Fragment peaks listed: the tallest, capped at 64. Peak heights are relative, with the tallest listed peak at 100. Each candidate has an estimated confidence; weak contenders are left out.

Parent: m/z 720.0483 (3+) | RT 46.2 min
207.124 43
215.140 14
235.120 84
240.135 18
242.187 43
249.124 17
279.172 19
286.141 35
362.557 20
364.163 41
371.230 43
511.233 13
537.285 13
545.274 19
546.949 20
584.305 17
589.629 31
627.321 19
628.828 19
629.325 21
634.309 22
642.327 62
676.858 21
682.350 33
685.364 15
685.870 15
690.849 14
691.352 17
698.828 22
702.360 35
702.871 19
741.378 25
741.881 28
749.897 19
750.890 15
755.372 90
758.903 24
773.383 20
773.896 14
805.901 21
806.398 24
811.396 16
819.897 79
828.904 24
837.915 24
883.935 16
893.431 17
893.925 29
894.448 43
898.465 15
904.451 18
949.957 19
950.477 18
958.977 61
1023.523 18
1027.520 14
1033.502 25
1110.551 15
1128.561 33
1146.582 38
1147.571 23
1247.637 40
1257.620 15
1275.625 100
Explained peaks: y2 (279.172), y4 (545.274), y5 (642.327), y14++ (837.915), y15++ (894.448), y16++ (958.977), y17+++ (682.350), b2 (242.187), b3 (371.230), b13++ (758.903), y14-H2O++ (828.904), b12-NH3++ (676.858), b13-H2O++ (749.897), internal PHE (364.163), internal FPHE (511.233)
Suggested sequence: IKELESSRPVETFPHEFL (prob. 90%)
Formula: C99H152N24O30
Calculated monoisotopic mass: 2157.1106 Da
Precursor error: +5.8 ppm
Backbone bonds with an ion: 7 of 17
Source protein: PH domain-containing protein DDB_G0275795 (DDB_G0275795, Q1ZXL0)
Neutral mass: 2157.123 Da
Residues whose order the peaks leave open: E5-F13, H15-E16, F17-L18

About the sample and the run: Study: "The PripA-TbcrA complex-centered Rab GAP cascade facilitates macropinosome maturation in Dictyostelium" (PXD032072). The sample was prepared from Dictyostelium discoideum. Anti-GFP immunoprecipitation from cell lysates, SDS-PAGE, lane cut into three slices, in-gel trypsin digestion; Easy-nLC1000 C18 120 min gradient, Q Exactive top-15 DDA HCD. Proteins were subjected to digestion with trypsin. MS instrument: Q Exactive | fragmentation: HCD.